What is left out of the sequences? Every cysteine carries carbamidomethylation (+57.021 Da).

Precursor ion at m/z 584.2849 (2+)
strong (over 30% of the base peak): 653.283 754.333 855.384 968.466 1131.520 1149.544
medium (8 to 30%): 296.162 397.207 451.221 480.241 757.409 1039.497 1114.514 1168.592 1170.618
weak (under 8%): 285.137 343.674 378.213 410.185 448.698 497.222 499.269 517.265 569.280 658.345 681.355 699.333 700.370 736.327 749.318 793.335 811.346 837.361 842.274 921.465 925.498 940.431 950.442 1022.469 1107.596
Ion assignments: 296.16 b3-17, 397.21 b4-17, 451.22 y3, 653.28 y5, 699.33 b7-18, 736.33 y6-18, 754.33 y6, 837.36 y7-18, 855.38 y7, 950.44 y8-18, 968.47 y8, 1022.47 y9-17, 1039.50 y9
Potential peptides:
* QALTTSDFER	99%
Precursor error: -1.3 ppm
Backbone bonds with an ion: 6 of 9
Precursor neutral mass: 1166.555 Da
Residues the ladder does not order: S6-D7, F8-R10

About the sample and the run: Digested with trypsin. Instrument | timsTOF Pro.